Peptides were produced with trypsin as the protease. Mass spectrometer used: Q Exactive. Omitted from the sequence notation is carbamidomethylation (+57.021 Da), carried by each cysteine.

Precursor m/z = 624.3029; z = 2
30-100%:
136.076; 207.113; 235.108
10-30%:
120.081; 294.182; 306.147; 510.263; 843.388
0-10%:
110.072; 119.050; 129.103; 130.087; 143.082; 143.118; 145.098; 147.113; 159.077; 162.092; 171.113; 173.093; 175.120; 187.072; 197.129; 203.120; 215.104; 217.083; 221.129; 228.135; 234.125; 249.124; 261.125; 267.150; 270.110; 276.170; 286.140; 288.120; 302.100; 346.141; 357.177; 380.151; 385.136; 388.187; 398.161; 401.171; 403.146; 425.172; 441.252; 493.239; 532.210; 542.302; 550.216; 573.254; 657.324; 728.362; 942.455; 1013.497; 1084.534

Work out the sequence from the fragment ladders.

Neutral precursor mass: 1246.591 Da, from m/z 624.3029 at charge 2+.

y-ion series, C-terminus onward, starting at 19.018 (water plus a proton):
y1 147.113: +128.095 = K
y2 294.182: +147.069 = F
y3 441.252: +147.070 = F
y4 542.302: +101.050 = T
y5 657.324: +115.022 = D
y6 728.362: +71.038 = A
y7 843.388: +115.026 = D
y8 942.455: +99.067 = V
y9 1013.497: +71.042 = A
y10 1084.534: +71.037 = A
What is left from the last y ion to MH+: 163.06 = Y

b ladder, starting at 1.007 for a proton, read from the N-terminus:
b2 235.108: +234.101 = a gap that could be A + Y, or F + S, or H + P
b3 306.147: +71.039 = A

Answer: the peptide is YAAVDADTFFK, with calculated mass 1246.587 Da.

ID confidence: confident, 99%
Fragment matches: imm F (120.081) | y1-H2O (129.103) | y1-NH3 (130.087) | imm Y (136.076) | int AA (143.082) | int AV-CO (143.118) | y1 (147.113) | int DA-CO (159.077) | int AV (171.113) | int DA (187.072) | a2 (207.113) | int VD (215.104) | int DT (217.083) | int TF-CO (221.129) | b2 (235.108) | int TF (249.124) | int ADT-H2O (270.110) | y2-H2O (276.170) | int AVD (286.140) | int ADT (288.120) | y2 (294.182) | int DAD (302.100) | b3 (306.147) | int AAVD (357.177) | int VDAD (401.171) | int DADT (403.146) | y3 (441.252) | y4 (542.302) | y5 (657.324) | y6 (728.362) | y7 (843.388) | y8 (942.455) | y9 (1013.497) | y10 (1084.534)